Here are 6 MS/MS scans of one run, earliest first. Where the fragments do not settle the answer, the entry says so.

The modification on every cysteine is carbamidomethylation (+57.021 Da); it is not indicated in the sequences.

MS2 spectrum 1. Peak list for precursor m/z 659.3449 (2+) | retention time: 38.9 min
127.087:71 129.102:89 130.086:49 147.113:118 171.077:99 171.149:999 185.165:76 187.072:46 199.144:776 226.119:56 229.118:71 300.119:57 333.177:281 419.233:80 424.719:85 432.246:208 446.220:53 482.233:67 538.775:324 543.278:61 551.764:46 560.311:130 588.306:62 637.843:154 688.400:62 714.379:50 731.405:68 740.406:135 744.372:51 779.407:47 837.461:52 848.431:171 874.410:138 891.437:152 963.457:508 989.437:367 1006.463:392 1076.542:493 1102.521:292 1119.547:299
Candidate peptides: no confident match

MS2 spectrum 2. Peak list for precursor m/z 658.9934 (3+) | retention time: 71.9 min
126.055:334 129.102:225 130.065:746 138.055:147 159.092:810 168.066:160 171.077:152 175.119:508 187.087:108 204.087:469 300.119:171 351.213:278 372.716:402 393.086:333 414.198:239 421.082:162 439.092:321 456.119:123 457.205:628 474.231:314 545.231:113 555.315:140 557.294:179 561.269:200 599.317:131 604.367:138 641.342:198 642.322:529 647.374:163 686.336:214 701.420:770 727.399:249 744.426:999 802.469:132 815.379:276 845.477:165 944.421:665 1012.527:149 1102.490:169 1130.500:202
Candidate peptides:
1. KGEELEEEWTPTEK(carb)VK	0.35
2. KGEELEEEWTPTEKVK(carb)	0.05
Positional isomers that this scan does not fully resolve.
Ions assigned, taking the likeliest candidate: 129.102 [y1-H2O], 159.092 [imm. W], 372.716 [y6++], 557.294 [b5], 647.374 [y5], 686.336 [b6], 727.399 [y6-NH3], 744.426 [y6], 815.379 [b7], 845.477 [y7], 944.421 [b8], 1130.500 [b9]

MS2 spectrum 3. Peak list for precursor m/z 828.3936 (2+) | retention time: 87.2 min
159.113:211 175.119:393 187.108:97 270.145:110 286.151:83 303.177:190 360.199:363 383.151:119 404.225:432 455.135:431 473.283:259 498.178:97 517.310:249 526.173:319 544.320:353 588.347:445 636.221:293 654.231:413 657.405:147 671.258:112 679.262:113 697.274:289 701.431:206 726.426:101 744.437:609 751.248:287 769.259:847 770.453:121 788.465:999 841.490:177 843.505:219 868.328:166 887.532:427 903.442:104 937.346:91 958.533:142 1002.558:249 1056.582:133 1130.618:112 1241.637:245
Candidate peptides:
1. SVEDAQDVSLALTQR + an aluminium ion in place of three protons (+23.958 Da) (site open)	0.90
Ions assigned: 159.113 [a2], 175.119 [y1], 187.108 [b2], 286.151 [y2-NH3], 303.177 [y2], 404.225 [y3], 455.135 [b4], 498.178 [a5], 517.310 [y4], 526.173 [b5], 588.347 [y5], 636.221 [b6-H2O], 654.231 [b6], 701.431 [y6], 751.248 [b7-H2O], 769.259 [b7], 770.453 [y7-H2O], 788.465 [y7], 868.328 [b8], 887.532 [y8], 937.346 [b9-H2O], 1002.558 [y9], 1130.618 [y10]

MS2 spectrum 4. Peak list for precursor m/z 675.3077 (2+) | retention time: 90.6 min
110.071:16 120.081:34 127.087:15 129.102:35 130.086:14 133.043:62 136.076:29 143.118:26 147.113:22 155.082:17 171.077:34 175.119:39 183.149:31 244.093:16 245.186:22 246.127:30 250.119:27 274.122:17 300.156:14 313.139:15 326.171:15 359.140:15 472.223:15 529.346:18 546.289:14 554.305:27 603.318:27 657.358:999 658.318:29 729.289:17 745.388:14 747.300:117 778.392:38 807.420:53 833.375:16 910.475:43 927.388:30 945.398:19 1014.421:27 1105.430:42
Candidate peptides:
1. KENDEMPTCLL	0.75
Ions assigned: 133.043 [imm. C(cam)], 245.186 [y2], 603.318 [y5], 729.289 [b6-H2O], 747.300 [b6], 927.388 [b8-H2O], 945.398 [b8], 1105.430 [b9]

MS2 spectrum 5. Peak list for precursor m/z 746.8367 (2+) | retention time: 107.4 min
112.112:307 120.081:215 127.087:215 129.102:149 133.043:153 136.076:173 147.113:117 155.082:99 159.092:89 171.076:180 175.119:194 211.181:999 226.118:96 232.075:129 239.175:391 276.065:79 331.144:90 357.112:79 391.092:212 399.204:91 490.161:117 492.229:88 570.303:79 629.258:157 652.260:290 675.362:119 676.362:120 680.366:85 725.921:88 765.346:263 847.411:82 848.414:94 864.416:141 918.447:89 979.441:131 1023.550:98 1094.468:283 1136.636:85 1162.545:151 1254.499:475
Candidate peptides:
1. (+26)-VLCDDVICDETK	0.80
Ions assigned: 129.102 [y1-H2O], 133.043 [imm. C(cam)], 147.113 [y1], 211.181 [a2], 239.175 [b2], 276.065 [internal-CD], 391.092 [internal-CDD], 399.204 [b3], 490.161 [internal-CDDV], 492.229 [y4], 629.258 [b5], 652.260 [y5], 765.346 [y6], 864.416 [y7], 979.441 [y8], 1094.468 [y9], 1254.499 [y10]

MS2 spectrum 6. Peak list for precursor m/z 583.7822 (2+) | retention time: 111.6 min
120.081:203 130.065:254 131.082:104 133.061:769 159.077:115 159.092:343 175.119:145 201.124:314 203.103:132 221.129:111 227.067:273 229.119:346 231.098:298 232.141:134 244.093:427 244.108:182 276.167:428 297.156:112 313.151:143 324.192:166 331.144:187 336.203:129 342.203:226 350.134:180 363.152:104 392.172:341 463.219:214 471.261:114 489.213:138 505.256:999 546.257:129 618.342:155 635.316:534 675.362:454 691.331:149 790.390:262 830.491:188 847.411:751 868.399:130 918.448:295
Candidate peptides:
1. EVIFSDITEN	0.99
PTMs: none
Calculated monoisotopic mass: 1165.5503 Da
Precursor error: -0.4 ppm
Ions assigned: 120.081 [imm. F], 133.061 [y1], 201.124 [a2], 229.119 [b2], 244.093 [y2-H2O], 324.192 [b3-H2O], 342.203 [b3], 350.134 [internal-FSD], 363.152 [y3], 463.219 [internal-IFSD], 471.261 [b4-H2O], 691.331 [b6]

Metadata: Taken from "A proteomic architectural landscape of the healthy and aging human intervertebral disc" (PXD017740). Sampled organism(s): Homo sapiens. Spatial proteomics of human lumbar intervertebral discs from a young and an aged cadaver, sampling 11 locations (outer and inner annulus fibrosus, nucleus pulposus and transition zone) across three disc levels to build a reference proteome and describe age-related changes. Protein digestion was performed with trypsin. Instrument and fragmentation method: Orbitrap Fusion Lumos, HCD.